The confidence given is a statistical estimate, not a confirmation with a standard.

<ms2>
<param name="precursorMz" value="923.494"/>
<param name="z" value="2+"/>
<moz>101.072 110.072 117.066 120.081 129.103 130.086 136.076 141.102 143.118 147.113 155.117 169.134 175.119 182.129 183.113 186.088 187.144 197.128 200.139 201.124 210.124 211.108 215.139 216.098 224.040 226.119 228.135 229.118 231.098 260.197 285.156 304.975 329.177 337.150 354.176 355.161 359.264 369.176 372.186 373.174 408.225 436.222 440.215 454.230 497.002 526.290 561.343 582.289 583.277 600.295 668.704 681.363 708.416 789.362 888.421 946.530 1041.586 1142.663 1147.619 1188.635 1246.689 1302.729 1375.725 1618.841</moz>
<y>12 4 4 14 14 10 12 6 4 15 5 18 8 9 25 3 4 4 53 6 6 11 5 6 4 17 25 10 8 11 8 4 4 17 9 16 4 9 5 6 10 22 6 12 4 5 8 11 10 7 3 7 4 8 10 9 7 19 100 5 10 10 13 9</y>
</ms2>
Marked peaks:
a1	101.07
imm(F)	120.08
y1-H2O	129.10
y1-NH3	130.09
y1	147.11
int(VP-CO)	169.13
int(VP)	197.13
a2	200.14
int(VE-CO)	201.12
b2-H2O	210.12
b2-NH3	211.11
int(PQ)	226.12
b2	228.14
int(VE)	229.12
y2	260.20
b3	285.16
b4-H2O	354.18
b4-NH3	355.16
y3	359.26
int(PQE[+14.0157])	369.18
b4	372.19
int(GSVE)	373.17
int(PQE[+14.0157]A)	440.22
b5-NH3	454.23
y5	561.34
b6-H2O	582.29
b6-NH3	583.28
b6	600.30
b7-H2O	681.36
y6	708.42
y10	1147.62
y11	1246.69
y12	1375.73
y15	1618.84
ID: QVGSVEVPQE[+14.0157]AFMAVLK
Confidence: high
Other contenders: n/a
Modified residues: methylation on E10; Calculated monoisotopic mass: 1844.9706 Da; Explained intensity: 66%; Bond coverage: 11 of 16; Source protein: Elongation factor 4 (lepA, P37949); Residues: 588-604; Measured neutral mass: 1844.973 Da

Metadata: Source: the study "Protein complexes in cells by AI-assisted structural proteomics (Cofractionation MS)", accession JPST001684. The sample under study is from Bacillus subtilis subsp. subtilis str. 168. The sample: strain: 168. The digestion used trypsin. Acquisition was done on Q Exactive.